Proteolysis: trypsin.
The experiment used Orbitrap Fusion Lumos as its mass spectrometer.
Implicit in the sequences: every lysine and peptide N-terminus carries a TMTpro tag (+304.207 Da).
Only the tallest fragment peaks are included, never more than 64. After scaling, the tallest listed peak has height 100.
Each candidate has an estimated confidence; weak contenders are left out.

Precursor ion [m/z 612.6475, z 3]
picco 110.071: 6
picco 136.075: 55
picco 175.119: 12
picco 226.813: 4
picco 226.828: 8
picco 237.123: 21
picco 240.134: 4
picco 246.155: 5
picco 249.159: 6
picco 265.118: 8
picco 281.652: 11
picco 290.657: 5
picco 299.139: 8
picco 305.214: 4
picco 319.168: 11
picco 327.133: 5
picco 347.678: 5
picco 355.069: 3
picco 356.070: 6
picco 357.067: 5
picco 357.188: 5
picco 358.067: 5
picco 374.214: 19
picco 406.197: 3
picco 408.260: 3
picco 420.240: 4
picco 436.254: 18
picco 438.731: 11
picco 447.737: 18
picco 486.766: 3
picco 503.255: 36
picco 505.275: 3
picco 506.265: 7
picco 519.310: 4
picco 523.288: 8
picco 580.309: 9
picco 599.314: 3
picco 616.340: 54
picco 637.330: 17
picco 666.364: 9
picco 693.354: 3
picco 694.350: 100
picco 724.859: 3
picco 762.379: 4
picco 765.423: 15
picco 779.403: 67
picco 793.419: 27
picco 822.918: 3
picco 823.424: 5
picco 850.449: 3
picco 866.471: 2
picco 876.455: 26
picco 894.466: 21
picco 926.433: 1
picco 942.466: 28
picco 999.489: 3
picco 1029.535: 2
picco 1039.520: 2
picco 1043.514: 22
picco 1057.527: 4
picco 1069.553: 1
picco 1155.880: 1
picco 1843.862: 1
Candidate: MSGGGVTYYLEQAR
P(correct): 99%
PTMs: only the fixed ones
Explained intensity: 80%
Precursor neutral mass: 1834.921 Da
Annotated peaks: 175.119 y_1, 246.155 y_2, 374.214 y_3, 503.255 y_4, 616.340 y_5, 779.403 y_6, 942.466 y_7, 1043.514 y_8, 436.254 b_1, 523.288 b_2, 580.309 b_3, 637.330 b_4, 694.350 b_5, 793.419 b_6, 894.466 b_7, 1057.527 b_8, 357.188 y_3-NH3, 599.314 y_5-NH3, 762.379 y_6-NH3, 505.275 b_2-H2O, 876.455 b_7-H2O, 1039.520 b_8-H2O, 408.260 a_1, 765.423 a_6, 866.471 a_7, 1029.535 a_8, 237.123 int. TY-CO, 265.118 int. TY, 299.139 int. YY-CO, 327.133 int. YY, 406.197 int. YLE, 136.075 imm Y, 305.214 intact tag